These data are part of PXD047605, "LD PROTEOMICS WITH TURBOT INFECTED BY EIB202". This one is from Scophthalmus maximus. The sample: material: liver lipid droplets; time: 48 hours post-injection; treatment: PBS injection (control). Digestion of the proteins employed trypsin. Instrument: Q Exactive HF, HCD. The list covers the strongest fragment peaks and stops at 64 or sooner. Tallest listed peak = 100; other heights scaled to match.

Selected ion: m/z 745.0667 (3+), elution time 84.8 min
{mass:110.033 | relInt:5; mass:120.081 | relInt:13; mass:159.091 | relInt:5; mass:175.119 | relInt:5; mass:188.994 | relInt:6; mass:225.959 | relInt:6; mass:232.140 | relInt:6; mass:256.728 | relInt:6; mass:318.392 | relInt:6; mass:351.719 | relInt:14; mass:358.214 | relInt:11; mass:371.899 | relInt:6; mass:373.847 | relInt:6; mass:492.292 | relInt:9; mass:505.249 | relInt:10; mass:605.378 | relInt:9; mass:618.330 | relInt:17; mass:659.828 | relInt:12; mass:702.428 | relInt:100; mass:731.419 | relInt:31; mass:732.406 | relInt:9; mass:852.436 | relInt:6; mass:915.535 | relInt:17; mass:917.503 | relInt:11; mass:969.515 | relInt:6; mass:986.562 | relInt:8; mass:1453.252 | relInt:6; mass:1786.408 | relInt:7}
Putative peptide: PFIM(ox)LLWSDQANVPLFIGR
Conf.: firm
Chemical formula: C106H161N25O26S
Error: +0.8 ppm
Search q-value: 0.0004
Observed mass: 2232.178 Da
Interpreted peaks: 702.428 y6 | 731.419 b6 | 618.330 b5 | 915.535 y8 | 351.719 y6²⁺ | 120.081 F immonium | 917.503 b7 | 358.214 b3 | 505.249 b4 | 605.378 y5 | 492.292 y4 | 986.562 y9 | 232.140 y2 | 175.119 y1 | 159.091 W immonium